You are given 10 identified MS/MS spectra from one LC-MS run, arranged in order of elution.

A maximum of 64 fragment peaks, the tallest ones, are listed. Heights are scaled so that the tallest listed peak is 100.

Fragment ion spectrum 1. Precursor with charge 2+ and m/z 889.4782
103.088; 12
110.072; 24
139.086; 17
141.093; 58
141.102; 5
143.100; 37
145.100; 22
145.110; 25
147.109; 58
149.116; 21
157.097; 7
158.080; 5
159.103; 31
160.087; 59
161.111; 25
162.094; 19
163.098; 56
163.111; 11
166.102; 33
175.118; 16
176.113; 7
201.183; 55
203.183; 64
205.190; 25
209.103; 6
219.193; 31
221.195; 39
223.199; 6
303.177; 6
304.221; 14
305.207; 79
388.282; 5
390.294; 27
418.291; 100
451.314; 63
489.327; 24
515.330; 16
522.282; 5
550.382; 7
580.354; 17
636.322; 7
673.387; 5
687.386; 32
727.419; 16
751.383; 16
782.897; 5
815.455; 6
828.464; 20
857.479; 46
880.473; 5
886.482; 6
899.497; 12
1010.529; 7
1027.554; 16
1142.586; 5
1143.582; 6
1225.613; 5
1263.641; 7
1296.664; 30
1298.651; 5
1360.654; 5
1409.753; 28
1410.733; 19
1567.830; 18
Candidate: (+304.21)-IAM(+15.99)DQATFEK(+304.21) - almost certain
Error: -6.9 ppm
Bonds covered: 9 of 9
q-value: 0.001
What each peak is:
451.314 y1
580.354 y2
727.419 y3
828.464 y4
899.497 y5
1027.554 y6
1142.586 y7
1360.654 y9
418.291 b1
489.327 b2
751.383 b4
1010.529 y6-17
1225.613 y8-64
687.386 b4-64
886.482 b6-64
1263.641 b9-64
390.294 a1
880.473 parent-18(2+)
305.207 whole tag
1143.582 y7 13C

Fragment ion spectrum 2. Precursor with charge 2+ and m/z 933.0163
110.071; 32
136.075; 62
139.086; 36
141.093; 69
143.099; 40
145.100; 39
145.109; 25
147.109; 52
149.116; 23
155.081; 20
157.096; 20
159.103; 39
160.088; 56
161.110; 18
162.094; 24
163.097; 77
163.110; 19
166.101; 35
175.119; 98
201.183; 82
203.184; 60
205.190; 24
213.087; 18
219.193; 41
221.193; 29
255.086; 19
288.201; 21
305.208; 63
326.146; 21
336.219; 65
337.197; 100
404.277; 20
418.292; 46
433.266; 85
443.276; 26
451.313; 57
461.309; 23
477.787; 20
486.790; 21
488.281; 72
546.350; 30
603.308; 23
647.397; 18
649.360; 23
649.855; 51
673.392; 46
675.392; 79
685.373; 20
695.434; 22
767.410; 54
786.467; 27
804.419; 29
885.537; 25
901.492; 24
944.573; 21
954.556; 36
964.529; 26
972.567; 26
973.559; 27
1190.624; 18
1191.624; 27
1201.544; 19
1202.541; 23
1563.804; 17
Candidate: (+304.21)-QLEPEPGDMLK(+304.21) - highly likely
Error: -2.4 ppm
Bonds covered: 6 of 10
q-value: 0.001
What each peak is:
451.313 y1
695.434 y3
964.529 y6
1190.624 y8
433.266 b1
546.350 b2
675.392 b3
647.397 a3
305.208 whole tag

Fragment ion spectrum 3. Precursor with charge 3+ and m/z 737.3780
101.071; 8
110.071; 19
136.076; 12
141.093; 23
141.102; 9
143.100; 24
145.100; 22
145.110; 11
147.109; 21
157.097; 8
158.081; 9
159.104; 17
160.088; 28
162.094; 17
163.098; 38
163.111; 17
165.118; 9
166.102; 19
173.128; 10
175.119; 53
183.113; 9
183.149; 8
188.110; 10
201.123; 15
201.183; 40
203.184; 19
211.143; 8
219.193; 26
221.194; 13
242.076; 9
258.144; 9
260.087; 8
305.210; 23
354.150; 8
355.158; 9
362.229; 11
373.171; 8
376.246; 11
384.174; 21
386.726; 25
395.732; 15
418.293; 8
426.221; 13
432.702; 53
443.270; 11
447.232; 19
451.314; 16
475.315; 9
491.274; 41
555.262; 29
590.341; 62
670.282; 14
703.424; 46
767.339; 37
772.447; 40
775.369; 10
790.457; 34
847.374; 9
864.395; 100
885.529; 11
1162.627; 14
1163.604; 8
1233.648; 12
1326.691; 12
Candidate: (+304.21)-GEVISIGSDALPPDENHR - almost certain
Error: -7.2 ppm
Bonds covered: 13 of 17
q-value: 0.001
What each peak is:
175.119 y1
426.221 y3
555.262 y4
670.282 y5
767.339 y6
384.174 y6(2+)
864.395 y7
432.702 y7(2+)
362.229 b1
491.274 b2
590.341 b3
703.424 b4
790.457 b5
1162.627 b9
1233.648 b10
847.374 y7-17
772.447 b5-18
885.529 b6-18
173.128 IS-28 internal
183.113 IS-18 internal
183.149 LP-28 internal
201.123 IS internal
211.143 LP internal
242.076 GSD-18 internal
258.144 SIG internal
260.087 GSD internal
373.171 IGSD internal
110.071 H immonium
305.210 whole tag

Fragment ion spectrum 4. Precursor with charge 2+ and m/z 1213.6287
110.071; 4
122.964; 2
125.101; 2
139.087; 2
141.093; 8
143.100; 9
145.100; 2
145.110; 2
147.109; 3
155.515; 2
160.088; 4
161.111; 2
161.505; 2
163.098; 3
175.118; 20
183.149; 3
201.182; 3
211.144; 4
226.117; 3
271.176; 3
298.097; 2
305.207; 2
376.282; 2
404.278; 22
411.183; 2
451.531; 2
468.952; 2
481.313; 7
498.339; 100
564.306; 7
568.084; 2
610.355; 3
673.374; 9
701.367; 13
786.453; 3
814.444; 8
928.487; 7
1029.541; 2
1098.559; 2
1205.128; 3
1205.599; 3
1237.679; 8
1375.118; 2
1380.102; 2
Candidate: (+304.21)-VC(+57.02)HLNTC(+57.02)PAGVATQDPLLR - almost certain
Error: -3.5 ppm
Bonds covered: 9 of 18
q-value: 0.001
What each peak is:
175.118 y1
498.339 y4
1237.679 y12
404.278 b1
564.306 b2
701.367 b3
814.444 b4
928.487 b5
1029.541 b6
271.176 y2-17
481.313 y4-17
376.282 a1
673.374 a3
786.453 a4
1205.128 parent-17(2+)
183.149 PL-28 internal
211.144 PL internal
226.117 PAG internal
298.097 C(+57.02)H internal
110.071 H immonium

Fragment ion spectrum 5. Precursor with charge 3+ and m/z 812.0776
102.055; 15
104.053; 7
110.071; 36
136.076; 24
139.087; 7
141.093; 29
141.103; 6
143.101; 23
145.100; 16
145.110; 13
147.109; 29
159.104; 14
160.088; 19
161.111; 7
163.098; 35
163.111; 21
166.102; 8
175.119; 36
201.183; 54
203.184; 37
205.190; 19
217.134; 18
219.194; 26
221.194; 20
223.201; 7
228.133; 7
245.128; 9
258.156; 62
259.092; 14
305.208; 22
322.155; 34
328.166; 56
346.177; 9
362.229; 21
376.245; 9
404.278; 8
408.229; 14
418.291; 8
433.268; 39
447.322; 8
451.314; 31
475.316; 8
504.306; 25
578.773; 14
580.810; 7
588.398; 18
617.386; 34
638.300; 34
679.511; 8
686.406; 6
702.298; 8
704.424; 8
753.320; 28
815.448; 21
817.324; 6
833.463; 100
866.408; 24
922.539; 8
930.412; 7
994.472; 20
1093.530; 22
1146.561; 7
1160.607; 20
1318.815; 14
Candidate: (+304.21)-QALSEPFTVVQIDAHGDM(+15.99)R - almost certain
Error: -6.4 ppm
Bonds covered: 10 of 18
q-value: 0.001
What each peak is:
175.119 y1
322.155 y2
702.298 y6
817.324 y7
930.412 y8
433.268 b1
504.306 b2
617.386 b3
704.424 b4
833.463 b5
258.156 y2-64
638.300 y6-64
866.408 y8-64
994.472 y9-64
1093.530 y10-64
686.406 b4-18
815.448 b5-18
1160.607 b8-18
328.166 PFT-18 internal
346.177 PFT internal
102.055 E immonium
104.053 M immonium
110.071 H immonium

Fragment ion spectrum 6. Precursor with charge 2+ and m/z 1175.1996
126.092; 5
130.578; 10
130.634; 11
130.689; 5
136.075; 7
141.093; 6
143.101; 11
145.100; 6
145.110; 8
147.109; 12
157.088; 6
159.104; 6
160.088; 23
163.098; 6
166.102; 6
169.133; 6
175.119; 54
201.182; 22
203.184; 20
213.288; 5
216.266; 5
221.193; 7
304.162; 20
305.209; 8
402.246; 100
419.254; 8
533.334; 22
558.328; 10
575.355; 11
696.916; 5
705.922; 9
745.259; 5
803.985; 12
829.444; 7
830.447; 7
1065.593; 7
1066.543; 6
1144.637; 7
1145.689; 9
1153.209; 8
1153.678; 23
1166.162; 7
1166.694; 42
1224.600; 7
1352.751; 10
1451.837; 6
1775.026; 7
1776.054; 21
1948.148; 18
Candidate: (+304.21)-NRPILVTGGPTPVIIDNIR - highly likely
Error: -0.0 ppm
Bonds covered: 8 of 18
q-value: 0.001
What each peak is:
175.119 y1
402.246 y3
1352.751 y13
1451.837 y14
1775.026 y17
419.254 b1
575.355 b2
705.922 b11(2+)
803.985 b13(2+)
1948.148 b16
558.328 b2-17
696.916 b11-18(2+)
1166.694 parent-17(2+)

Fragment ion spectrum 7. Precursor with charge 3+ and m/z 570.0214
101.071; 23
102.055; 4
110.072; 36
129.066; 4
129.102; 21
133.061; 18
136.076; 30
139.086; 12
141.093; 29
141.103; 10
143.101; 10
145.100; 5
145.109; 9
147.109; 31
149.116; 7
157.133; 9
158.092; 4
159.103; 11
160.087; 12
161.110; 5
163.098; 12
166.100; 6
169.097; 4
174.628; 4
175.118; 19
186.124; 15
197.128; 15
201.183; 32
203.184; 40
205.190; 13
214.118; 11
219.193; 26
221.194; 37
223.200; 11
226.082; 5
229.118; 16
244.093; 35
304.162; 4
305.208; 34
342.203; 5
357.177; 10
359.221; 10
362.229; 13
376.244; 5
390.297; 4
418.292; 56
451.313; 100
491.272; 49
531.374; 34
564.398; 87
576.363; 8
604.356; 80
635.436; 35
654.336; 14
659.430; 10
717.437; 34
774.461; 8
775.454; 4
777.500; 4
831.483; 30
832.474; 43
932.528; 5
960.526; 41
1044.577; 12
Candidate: (+304.21)-GELIDQIALK(+304.21) - almost certain
Error: +1.9 ppm
Bonds covered: 9 of 9
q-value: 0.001
What each peak is:
451.313 y1
564.398 y2
635.436 y3
362.229 b1
491.272 b2
604.356 b3
717.437 b4
832.474 b5
960.526 b6
576.363 a3
932.528 a6
101.071 Q immonium
102.055 E immonium
305.208 whole tag

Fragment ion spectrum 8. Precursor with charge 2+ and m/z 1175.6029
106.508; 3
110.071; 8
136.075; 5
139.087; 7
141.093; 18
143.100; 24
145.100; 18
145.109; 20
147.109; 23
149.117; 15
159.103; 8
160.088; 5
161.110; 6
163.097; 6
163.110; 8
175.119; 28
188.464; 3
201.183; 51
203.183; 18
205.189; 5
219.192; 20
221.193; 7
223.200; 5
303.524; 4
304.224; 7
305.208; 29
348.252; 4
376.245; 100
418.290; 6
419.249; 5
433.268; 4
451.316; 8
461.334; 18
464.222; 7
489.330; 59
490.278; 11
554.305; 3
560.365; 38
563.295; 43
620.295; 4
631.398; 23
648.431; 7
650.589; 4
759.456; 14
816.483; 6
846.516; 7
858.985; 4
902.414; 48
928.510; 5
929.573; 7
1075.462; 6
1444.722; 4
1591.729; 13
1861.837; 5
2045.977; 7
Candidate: (+304.21)-ALAAQGLSIFGDHSDVMSAR - almost certain
Error: -6.0 ppm
Bonds covered: 11 of 19
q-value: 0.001
What each peak is:
175.119 y1
464.222 y4
563.295 y5
902.414 y8
1591.729 y15
1861.837 y18
376.245 b1
489.330 b2
560.365 b3
631.398 b4
759.456 b5
816.483 b6
929.573 b7
348.252 a1
461.334 a2
110.071 H immonium
305.208 whole tag

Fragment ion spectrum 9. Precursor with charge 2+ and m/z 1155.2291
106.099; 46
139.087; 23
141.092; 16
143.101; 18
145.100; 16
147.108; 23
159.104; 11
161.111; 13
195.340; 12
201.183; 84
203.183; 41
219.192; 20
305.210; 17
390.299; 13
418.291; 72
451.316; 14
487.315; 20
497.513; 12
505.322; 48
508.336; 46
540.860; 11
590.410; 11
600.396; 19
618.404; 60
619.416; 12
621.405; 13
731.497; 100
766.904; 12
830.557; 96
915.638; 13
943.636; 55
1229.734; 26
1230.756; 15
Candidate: (+304.21)-LSILVLHGPNLNLLGK(+304.21) - almost certain
Error: -0.8 ppm
Bonds covered: 8 of 15
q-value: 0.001
What each peak is:
451.316 y1
508.336 y2
1229.734 y9
418.291 b1
505.322 b2
618.404 b3
830.557 b5
943.636 b6
487.315 b2-18
600.396 b3-18
390.299 a1
590.410 a3
915.638 a6
305.210 whole tag

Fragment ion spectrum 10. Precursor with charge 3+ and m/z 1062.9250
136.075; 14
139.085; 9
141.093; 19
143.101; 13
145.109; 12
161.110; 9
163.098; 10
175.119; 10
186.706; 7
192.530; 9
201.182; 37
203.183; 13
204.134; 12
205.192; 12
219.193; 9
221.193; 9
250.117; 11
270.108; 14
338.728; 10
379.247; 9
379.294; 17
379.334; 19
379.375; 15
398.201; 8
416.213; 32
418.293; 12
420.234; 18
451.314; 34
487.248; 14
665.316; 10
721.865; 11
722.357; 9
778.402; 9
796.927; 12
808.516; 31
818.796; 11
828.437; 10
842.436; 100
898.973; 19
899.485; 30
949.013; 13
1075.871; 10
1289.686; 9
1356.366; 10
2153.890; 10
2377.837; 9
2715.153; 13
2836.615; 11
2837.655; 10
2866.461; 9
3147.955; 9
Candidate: (+304.21)-DYYRPGEGSLLQLVLTPGDPFIK(+304.21) - highly likely
Error: -1.7 ppm
Bonds covered: 8 of 22
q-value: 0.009
What each peak is:
451.314 y1
808.516 y4
420.234 b1
665.316 b9(2+)
721.865 b10(2+)
778.402 b11(2+)
842.436 b12(2+)
898.973 b13(2+)
270.108 PGD internal
136.075 Y immonium

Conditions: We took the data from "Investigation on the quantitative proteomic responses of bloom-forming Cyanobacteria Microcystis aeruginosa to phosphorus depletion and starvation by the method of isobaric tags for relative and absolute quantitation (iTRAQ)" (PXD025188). Organism: Microcystis aeruginosa. Cells ground in liquid nitrogen, TCA/acetone precipitation, SDT lysis, FASP trypsin digestion, 8-plex iTRAQ labelling, pooled, SCX fractionation into 15 fractions, C18 nanoLC-MS/MS (60 min) on Q Exactive, positive mode, top-10 HCD. The sample: strain: FACHB-905; material: cells; medium: BG-11 with varied phosphorus; time: 7 days; mixed conditions: phosphorus 5.4 mg/L (2 replicates), 0.054 mg/L (3 replicates), 0 mg/L (3 replicates); fraction: SCX fraction 10. Protein cleavage by trypsin. The peptide ions were fragmented by HCD; the mass spectrometer was Q Exactive HF.